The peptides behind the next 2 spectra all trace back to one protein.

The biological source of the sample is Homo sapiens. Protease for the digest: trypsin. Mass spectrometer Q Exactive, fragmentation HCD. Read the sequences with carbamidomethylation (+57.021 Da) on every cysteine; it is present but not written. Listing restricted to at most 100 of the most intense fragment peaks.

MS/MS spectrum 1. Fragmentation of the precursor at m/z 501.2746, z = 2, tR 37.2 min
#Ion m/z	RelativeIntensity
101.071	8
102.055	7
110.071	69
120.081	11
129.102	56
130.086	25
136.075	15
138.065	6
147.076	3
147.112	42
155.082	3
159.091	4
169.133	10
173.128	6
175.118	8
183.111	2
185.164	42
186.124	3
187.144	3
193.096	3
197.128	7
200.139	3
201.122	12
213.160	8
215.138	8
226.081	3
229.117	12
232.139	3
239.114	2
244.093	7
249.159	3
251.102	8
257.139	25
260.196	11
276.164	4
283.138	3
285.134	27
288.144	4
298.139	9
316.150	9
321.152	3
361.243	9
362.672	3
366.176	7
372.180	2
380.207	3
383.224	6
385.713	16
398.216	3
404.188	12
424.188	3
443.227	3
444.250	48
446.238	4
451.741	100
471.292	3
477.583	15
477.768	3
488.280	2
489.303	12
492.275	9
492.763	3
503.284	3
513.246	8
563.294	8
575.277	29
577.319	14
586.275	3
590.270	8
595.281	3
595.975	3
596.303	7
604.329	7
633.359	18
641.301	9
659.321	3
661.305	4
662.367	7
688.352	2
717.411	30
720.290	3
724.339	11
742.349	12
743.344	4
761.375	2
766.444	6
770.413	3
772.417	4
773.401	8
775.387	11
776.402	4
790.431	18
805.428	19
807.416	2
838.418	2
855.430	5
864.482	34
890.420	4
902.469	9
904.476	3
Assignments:
147.112	y1 +K
260.196	y2 +L
361.243	y3 +T
489.303	y4 +Q
604.329	y5 +D
717.411	y6 +I
864.482	y7 +F
285.134	b2 +HF
398.216	b3 +I
513.246	b4 +D
641.301	b5 +Q
321.152	b5²⁺
742.349	b6 +T
855.430	b7 +L
129.102	y1-H2O
130.086	y1-NH3
471.292	y4-H2O
380.207	b3-H2O
724.339	b6-H2O
362.672	b6-H2O²⁺
257.139	a2
492.763	precursor-NH3²⁺
101.071	Imm-Q
110.071	Imm-H
120.081	Imm-F
Call: HFIDQTLK (prob. 99%)

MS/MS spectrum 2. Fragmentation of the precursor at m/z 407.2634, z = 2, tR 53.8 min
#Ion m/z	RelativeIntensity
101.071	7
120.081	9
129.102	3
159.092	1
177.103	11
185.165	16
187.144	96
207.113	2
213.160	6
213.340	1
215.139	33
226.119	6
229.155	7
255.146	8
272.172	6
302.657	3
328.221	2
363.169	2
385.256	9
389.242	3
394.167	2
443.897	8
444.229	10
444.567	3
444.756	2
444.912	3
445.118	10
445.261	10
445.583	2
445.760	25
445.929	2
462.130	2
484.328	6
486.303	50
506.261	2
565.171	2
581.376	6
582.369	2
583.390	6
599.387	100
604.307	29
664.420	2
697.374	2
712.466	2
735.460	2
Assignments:
272.172	y2 +PR
385.256	y3 +L
486.303	y4 +T
599.387	y5 +L
712.466	y6 +L
215.139	b2 +TL
328.221	b3 +L
255.146	y2-NH3
581.376	y5-H2O
582.369	y5-NH3
187.144	a2
Call: TLLTLPR (prob. 99%)

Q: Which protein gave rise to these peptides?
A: Plasma protease C1 inhibitor (SERPING1, P05155).

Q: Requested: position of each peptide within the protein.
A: HFIDQTLK (334-341), TLLTLPR (394-400).

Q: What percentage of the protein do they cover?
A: 15 of 500 residues, which is 3%.